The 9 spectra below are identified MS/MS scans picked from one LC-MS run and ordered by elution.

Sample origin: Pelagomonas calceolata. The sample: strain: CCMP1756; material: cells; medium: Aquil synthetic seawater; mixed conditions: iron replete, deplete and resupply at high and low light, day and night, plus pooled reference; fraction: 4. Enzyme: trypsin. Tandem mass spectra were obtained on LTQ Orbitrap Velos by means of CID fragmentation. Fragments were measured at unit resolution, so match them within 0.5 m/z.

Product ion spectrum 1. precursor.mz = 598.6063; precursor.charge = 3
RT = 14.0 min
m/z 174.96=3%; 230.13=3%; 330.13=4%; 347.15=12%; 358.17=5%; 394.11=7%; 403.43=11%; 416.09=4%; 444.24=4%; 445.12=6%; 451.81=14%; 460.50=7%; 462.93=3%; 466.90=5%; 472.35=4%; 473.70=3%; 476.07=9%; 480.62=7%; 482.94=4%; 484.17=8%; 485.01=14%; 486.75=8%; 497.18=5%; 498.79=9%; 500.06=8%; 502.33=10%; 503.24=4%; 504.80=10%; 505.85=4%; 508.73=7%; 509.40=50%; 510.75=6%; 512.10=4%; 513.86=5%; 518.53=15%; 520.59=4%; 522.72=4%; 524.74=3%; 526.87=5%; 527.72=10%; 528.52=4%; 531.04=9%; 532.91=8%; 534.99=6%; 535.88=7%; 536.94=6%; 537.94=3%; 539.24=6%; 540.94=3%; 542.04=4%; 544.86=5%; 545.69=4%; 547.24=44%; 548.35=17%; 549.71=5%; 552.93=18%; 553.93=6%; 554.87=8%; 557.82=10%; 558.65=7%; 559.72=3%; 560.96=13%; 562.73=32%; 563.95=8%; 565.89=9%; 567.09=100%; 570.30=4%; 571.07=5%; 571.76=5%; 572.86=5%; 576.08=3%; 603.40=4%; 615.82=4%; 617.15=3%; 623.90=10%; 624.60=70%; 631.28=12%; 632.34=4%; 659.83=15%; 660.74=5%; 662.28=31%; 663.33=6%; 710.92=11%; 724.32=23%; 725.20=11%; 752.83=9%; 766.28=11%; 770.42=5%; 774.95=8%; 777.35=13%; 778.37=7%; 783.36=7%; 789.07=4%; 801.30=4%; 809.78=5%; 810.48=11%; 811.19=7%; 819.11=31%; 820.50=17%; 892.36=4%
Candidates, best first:
1. [+229.1629]-GASGERDDDDAETAR (0.99)
Mods: a TMT 6/10/11-plex tag on the N-terminus; Mass error: -3.1 ppm; Bond coverage: 11 of 14; Species: Pelagomonas calceolata; Stretches of unproven order: G1-A2, S3-G4, R6-D7
Assignments: 347.15 [y3] | 358.17 [b2] | 451.81 [b7^2+] | 476.07 [y4] | 484.17 [b4-H2O] | 502.33 [b4] | 503.24 [b4 iso1] | 509.40 [b8^2+] | 547.24 [y5] | 548.35 [y5 iso1] | 557.82 [b9-H2O^2+] | 567.09 [b9^2+] | 624.60 [b10^2+] | 631.28 [b5] | 632.34 [b5 iso1] | 659.83 [b11^2+] | 662.28 [y6] | 663.33 [y6 iso1] | 724.32 [b12^2+] | 770.42 [b6-NH3] | 774.95 [b13^2+] | 777.35 [y7] | 778.37 [y7 iso1] | 810.48 [b14^2+] | 892.36 [y8]

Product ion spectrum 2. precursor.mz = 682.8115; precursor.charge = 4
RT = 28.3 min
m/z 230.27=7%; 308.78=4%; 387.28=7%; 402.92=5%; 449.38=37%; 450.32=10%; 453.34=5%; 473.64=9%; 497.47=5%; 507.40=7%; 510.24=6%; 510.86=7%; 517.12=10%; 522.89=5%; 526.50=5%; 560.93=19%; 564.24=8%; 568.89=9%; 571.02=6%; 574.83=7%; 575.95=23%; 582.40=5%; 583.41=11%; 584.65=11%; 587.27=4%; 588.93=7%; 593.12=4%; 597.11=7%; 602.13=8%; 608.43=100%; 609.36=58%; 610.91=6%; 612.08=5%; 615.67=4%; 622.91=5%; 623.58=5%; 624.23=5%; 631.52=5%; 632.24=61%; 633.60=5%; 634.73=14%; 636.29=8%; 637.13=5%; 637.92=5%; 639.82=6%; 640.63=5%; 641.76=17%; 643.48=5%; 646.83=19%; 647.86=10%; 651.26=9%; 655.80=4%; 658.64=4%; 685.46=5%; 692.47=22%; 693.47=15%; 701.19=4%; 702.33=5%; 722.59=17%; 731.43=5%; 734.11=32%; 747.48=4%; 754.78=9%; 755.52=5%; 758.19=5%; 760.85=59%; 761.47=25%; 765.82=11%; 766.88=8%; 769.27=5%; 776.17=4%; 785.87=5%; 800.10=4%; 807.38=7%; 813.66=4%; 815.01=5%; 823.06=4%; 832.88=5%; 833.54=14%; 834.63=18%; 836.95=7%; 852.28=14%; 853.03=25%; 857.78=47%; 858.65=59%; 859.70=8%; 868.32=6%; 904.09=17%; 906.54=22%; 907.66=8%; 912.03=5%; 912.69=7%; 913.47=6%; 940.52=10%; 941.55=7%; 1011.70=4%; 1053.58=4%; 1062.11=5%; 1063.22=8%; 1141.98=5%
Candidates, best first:
1. [+229.1629]-GK[+229.1629]C[+57.0215]TNQDREC[+57.0215]DVDQDC[+57.0215]NR (0.98)
Mods: a TMT 6/10/11-plex tag on the N-terminus, a TMT 6/10/11-plex tag on K2, carbamidomethylation on C3, carbamidomethylation on C10 and carbamidomethylation on C16; Mass error: +0.1 ppm; Bond coverage: 7 of 17; Species: Pelagomonas calceolata; Stretches of unproven order: G1-D7, R8-D11, C16-N17
Assignments: 449.38 [y3] | 450.32 [y3 iso1] | 608.43 [b11^3+] | 632.24 [b7^2+] | 641.76 [b12^3+] | 646.83 [y10-H2O^2+] | 692.47 [y5] | 722.59 [b14^3+] | 734.11 [y11^2+] | 760.85 [b15^3+] | 765.82 [b9-H2O^2+] | 807.38 [y6] | 852.28 [b17^3+] | 906.54 [y7] | 907.66 [y7 iso1]

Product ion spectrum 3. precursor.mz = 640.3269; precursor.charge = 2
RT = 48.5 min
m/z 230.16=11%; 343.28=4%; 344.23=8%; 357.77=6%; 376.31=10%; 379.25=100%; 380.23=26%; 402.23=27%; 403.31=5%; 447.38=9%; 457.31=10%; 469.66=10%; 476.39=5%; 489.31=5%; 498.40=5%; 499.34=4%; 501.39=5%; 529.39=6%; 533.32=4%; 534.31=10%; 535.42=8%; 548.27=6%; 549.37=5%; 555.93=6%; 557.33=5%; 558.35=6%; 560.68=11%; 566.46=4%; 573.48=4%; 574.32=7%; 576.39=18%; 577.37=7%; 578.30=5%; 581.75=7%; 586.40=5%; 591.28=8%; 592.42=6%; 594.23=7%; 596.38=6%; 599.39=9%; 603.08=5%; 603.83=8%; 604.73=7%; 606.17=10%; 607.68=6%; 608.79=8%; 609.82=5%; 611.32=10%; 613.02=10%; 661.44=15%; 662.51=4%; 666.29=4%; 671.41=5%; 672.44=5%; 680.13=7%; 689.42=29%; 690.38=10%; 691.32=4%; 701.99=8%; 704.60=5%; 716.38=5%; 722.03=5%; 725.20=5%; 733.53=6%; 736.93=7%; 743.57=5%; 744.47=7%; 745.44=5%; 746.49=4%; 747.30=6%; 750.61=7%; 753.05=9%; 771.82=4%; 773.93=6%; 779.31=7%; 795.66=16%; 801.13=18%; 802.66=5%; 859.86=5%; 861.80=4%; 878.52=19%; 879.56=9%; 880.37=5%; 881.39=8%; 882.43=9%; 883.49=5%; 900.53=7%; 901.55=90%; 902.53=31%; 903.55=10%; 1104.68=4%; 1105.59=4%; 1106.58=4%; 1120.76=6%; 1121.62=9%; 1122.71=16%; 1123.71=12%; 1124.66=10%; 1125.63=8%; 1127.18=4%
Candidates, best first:
1. [+229.1629]-GDSSLPDFGR (0.99)
Mods: a TMT 6/10/11-plex tag on the N-terminus; Mass error: -1.1 ppm; Bond coverage: 6 of 9; Stretches of unproven order: G1-D2, P6-D7, F8-G9
Assignments: 379.25 [y3] | 380.23 [y3 iso1] | 402.23 [b2] | 403.31 [b2 iso1] | 489.31 [b3] | 548.27 [a4] | 558.35 [b4-H2O] | 574.32 [y5-NH3] | 576.39 [b4] | 577.37 [b4 iso1] | 591.28 [y5] | 661.44 [a5] | 671.41 [b5-H2O] | 689.42 [b5] | 690.38 [b5 iso1] | 878.52 [y8] | 879.56 [y8 iso1] | 901.55 [b7] | 902.53 [b7 iso1] | 1105.59 [b9]

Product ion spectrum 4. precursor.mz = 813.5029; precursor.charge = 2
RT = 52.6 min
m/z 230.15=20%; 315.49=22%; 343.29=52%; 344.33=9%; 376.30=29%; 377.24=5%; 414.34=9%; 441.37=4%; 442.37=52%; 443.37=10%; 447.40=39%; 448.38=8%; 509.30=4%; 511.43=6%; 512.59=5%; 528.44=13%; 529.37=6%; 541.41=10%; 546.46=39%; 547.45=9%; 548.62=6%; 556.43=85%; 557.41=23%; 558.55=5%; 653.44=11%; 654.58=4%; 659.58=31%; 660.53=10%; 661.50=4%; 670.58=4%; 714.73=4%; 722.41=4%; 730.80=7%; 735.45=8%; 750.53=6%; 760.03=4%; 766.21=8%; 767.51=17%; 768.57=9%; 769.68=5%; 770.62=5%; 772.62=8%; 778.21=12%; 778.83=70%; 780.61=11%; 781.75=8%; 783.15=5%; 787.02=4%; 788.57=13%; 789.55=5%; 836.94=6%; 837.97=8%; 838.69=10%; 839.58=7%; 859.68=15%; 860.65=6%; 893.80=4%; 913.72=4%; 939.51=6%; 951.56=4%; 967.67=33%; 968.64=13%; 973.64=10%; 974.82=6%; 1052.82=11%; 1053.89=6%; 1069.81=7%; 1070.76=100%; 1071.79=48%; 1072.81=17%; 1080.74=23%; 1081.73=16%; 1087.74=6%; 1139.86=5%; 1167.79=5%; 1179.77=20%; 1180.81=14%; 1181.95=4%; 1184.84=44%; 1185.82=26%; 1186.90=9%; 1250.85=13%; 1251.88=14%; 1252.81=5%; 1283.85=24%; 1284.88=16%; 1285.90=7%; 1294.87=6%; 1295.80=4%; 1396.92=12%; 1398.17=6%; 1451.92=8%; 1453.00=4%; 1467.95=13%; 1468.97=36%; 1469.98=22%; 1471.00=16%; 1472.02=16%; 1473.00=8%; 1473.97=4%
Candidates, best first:
1. [+229.1629]-LVNPNAEIVAK[+229.1629] (0.99)
Mods: a TMT 6/10/11-plex tag on the N-terminus and a TMT 6/10/11-plex tag on K11; Mass error: -0.3 ppm; Bond coverage: 10 of 10; Species: Pelagomonas calceolata; Stretches of unproven order: none
Assignments: 343.29 [b1] | 376.30 [y1] | 377.24 [y1 iso1] | 414.34 [a2] | 442.37 [b2] | 443.37 [b2 iso1] | 447.40 [y2] | 448.38 [y2 iso1] | 528.44 [a3 or y3-H2O] | 546.46 [y3] | 547.45 [y3 iso1] | 556.43 [b3] | 557.41 [b3 iso1] | 653.44 [b4] | 654.58 [b4 iso1] | 659.58 [y4] | 660.53 [y4 iso1] | 750.53 [b5-NH3] | 767.51 [b5] | 768.57 [b5 iso1] | 770.62 [y5-H2O] | 788.57 [y5] | 789.55 [y5 iso1] | 838.69 [b6] | 859.68 [y6] | 860.65 [y6 iso1] | 967.67 [b7] | 968.64 [b7 iso1] | 973.64 [y7] | 974.82 [y7 iso1] | 1070.76 [y8] | 1071.79 [y8 iso1] | 1080.74 [b8] | 1081.73 [b8 iso1] | 1167.79 [y9-NH3] | 1179.77 [b9] | 1180.81 [b9 iso1] | 1184.84 [y9] | 1185.82 [y9 iso1] | 1250.85 [b10] | 1283.85 [y10] | 1284.88 [y10 iso1]

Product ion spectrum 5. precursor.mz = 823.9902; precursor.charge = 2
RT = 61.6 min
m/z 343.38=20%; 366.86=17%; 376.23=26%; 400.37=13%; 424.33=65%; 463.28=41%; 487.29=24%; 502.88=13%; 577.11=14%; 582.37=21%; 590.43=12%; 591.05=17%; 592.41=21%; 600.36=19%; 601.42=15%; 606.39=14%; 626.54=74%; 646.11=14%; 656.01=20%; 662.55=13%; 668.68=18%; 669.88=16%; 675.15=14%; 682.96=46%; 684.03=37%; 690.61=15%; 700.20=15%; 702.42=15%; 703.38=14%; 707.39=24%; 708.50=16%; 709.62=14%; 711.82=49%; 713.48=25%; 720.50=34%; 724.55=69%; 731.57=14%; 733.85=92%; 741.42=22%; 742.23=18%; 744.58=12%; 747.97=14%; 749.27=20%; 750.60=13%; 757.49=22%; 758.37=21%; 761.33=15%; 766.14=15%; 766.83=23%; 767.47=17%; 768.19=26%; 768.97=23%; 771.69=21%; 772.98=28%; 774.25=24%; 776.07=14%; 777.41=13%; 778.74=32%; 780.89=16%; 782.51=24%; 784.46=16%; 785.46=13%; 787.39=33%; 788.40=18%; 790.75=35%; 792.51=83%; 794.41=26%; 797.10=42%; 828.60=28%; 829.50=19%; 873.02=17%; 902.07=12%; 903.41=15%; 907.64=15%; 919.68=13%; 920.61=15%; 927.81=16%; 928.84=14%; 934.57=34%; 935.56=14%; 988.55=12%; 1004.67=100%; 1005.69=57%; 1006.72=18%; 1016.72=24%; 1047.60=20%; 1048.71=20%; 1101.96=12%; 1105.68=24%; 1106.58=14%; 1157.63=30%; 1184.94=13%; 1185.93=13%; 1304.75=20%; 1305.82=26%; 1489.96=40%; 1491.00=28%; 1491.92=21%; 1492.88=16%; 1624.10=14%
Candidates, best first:
1. [+229.1629]-IGSLLDVQESK[+229.1629] (0.90)
Mods: a TMT 6/10/11-plex tag on the N-terminus and a TMT 6/10/11-plex tag on K11; Mass error: +0.1 ppm; Bond coverage: 10 of 10; Species: Pelagomonas calceolata; Stretches of unproven order: none
Assignments: 343.38 [b1] | 376.23 [y1] | 400.37 [b2] | 463.28 [y2] | 487.29 [b3] | 582.37 [b4-H2O] | 592.41 [y3] | 600.36 [b4] | 702.42 [y4-H2O] | 713.48 [b5] | 720.50 [y4] | 828.60 [b6] | 829.50 [b6 iso1] | 934.57 [y6] | 935.56 [y6 iso1] | 1047.60 [y7] | 1304.75 [y10]

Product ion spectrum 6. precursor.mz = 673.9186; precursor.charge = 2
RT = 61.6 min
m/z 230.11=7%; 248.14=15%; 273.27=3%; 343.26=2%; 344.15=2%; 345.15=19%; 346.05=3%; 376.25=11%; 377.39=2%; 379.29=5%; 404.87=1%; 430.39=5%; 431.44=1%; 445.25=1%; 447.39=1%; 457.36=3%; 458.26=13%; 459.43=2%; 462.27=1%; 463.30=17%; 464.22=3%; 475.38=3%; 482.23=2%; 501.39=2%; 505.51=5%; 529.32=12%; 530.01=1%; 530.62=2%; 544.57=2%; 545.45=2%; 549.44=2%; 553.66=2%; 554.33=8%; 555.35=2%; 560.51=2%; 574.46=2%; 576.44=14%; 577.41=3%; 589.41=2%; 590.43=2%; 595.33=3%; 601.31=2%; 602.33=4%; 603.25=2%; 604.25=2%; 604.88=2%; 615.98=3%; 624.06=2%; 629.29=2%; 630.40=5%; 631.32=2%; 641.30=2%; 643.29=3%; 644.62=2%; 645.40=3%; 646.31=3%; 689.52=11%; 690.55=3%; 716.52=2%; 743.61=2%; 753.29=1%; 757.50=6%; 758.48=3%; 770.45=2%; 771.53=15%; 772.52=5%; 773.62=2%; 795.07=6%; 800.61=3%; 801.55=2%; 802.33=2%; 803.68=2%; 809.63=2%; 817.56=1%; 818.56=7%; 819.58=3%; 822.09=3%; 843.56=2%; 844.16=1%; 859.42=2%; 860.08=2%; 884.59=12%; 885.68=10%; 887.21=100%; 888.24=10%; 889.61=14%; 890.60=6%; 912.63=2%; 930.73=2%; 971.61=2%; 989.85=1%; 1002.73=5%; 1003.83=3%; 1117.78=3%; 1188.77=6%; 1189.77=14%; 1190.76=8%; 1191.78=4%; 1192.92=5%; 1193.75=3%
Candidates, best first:
1. [+229.1629]-DIAELISK[+229.1629] (0.99)
Mods: a TMT 6/10/11-plex tag on the N-terminus and a TMT 6/10/11-plex tag on K8; Mass error: +0.3 ppm; Bond coverage: 7 of 7; Species: Pelagomonas calceolata; Stretches of unproven order: none
Assignments: 345.15 [b1] | 376.25 [y1] | 377.39 [y1 iso1] | 430.39 [a2] | 458.26 [b2] | 459.43 [b2 iso1] | 463.30 [y2] | 464.22 [y2 iso1] | 529.32 [b3] | 576.44 [y3] | 577.41 [y3 iso1] | 630.40 [a4] | 689.52 [y4] | 690.55 [y4 iso1] | 771.53 [b5] | 772.52 [b5 iso1] | 800.61 [y5-H2O] | 818.56 [y5] | 819.58 [y5 iso1] | 884.59 [b6] | 889.61 [y6] | 890.60 [y6 iso1] | 971.61 [b7] | 1002.73 [y7] | 1003.83 [y7 iso1]

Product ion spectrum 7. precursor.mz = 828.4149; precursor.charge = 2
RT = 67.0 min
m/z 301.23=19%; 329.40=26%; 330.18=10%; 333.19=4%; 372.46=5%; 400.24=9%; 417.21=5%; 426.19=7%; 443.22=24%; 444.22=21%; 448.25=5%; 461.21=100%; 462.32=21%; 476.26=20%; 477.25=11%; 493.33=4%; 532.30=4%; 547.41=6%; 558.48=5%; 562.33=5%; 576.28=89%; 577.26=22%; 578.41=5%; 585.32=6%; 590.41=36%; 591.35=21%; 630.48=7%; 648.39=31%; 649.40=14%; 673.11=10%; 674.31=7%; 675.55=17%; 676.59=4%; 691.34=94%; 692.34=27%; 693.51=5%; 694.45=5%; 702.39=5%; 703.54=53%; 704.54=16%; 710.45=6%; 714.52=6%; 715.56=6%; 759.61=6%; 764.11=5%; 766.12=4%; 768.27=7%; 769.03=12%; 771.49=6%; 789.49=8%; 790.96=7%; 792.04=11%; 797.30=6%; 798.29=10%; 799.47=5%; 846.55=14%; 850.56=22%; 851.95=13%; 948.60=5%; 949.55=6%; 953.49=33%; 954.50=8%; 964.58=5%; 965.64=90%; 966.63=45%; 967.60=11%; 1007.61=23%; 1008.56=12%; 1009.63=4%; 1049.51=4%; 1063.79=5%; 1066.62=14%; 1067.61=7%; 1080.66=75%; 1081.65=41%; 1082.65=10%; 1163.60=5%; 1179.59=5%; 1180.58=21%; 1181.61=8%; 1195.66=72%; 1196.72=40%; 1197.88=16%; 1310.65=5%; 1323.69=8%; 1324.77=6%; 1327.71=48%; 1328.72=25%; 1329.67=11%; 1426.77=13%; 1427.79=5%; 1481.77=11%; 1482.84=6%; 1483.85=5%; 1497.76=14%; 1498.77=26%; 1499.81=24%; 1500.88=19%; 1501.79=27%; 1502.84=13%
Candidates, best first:
1. [+229.1629]-VFNLFDDDQTGR (0.99)
Mods: a TMT 6/10/11-plex tag on the N-terminus; Mass error: -0.1 ppm; Bond coverage: 10 of 11; Species: Pelagomonas calceolata; Stretches of unproven order: T10-G11
Assignments: 301.23 [a1] | 329.40 [b1] | 333.19 [y3] | 443.22 [y4-H2O] | 461.21 [y4] | 462.32 [y4 iso1] | 476.26 [b2] | 576.28 [y5] | 577.26 [y5 iso1] | 590.41 [b3] | 675.55 [a4] | 691.34 [y6] | 692.34 [y6 iso1] | 703.54 [b4] | 704.54 [b4 iso1] | 850.56 [b5] | 948.60 [b6-NH3] | 953.49 [y8] | 954.50 [y8 iso1] | 965.64 [b6] | 966.63 [b6 iso1] | 1049.51 [y9-NH3] | 1066.62 [y9] | 1067.61 [y9 iso1] | 1080.66 [b7] | 1081.65 [b7 iso1] | 1163.60 [y10-NH3] | 1180.58 [y10] | 1181.61 [y10 iso1] | 1195.66 [b8] | 1196.72 [b8 iso1] | 1310.65 [y11-NH3] | 1323.69 [b9] | 1324.77 [b9 iso1] | 1327.71 [y11] | 1328.72 [y11 iso1] | 1481.77 [b11] | 1482.84 [b11 iso1]

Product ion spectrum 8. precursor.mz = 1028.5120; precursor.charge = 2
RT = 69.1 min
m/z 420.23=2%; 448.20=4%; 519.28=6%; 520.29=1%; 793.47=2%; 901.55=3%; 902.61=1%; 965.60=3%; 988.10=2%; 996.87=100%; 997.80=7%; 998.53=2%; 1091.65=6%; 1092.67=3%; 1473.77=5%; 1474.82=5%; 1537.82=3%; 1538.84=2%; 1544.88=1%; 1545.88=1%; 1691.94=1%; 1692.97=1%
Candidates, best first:
1. [+229.1629]-AFAPM[+15.9949]SDNALWGFVER (0.90)
Mods: a TMT 6/10/11-plex tag on the N-terminus and oxidation on M5; Mass error: +0.4 ppm; Bond coverage: 4 of 15; Species: Pelagomonas calceolata; Stretches of unproven order: A1-F2, P4-D7, N8-L10, W11-R16
Assignments: 448.20 [b2] | 519.28 [b3] | 520.29 [b3 iso1] | 793.47 [y6] | 965.60 [b7] | 1091.65 [y9] | 1092.67 [y9 iso1] | 1537.82 [y13] | 1538.84 [y13 iso1]

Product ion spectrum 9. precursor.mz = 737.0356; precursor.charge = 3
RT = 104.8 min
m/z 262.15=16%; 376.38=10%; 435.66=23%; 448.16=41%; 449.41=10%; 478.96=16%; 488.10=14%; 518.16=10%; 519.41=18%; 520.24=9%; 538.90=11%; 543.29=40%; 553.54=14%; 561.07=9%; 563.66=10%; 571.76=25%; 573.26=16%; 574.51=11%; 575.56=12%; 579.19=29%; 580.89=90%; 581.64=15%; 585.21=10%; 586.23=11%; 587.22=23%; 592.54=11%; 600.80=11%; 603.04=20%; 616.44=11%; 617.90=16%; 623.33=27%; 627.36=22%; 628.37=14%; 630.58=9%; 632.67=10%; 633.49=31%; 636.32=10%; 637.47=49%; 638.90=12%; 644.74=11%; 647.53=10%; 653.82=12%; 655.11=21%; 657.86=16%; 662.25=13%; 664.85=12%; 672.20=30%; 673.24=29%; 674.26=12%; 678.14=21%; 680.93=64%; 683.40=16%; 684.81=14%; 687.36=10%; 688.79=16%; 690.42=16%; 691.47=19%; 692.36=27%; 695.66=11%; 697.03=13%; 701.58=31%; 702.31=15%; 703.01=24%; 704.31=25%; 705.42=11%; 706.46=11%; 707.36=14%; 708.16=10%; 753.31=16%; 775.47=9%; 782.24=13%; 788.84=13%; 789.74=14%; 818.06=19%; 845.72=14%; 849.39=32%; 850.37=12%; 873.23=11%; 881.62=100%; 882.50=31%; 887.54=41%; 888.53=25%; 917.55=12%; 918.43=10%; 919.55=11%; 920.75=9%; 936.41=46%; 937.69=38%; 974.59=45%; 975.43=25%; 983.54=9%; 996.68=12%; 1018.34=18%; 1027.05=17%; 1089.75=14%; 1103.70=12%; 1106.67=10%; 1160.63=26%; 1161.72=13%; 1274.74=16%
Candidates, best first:
1. [+229.1629]-QVETSLSEGLSESNAWSR (0.99)
Mods: a TMT 6/10/11-plex tag on the N-terminus; Mass error: -0.5 ppm; Bond coverage: 10 of 17; Species: Pelagomonas calceolata; Stretches of unproven order: Q1-T4, S5-L6, S7-E8, E12-S13, S17-R18
Assignments: 262.15 [y2] | 448.16 [y3] | 519.41 [y4] | 580.89 [b9^2+] | 633.49 [y5] | 637.47 [b10^2+] | 680.93 [b11^2+] | 687.36 [b4] | 702.31 [y6-H2O] | 849.39 [y7] | 850.37 [y7 iso1] | 881.62 [b15^2+] | 887.54 [b6] | 888.53 [b6 iso1] | 936.41 [y8] | 974.59 [b7 or b16^2+] | 1103.70 [b8] | 1160.63 [b9] | 1161.72 [b9 iso1]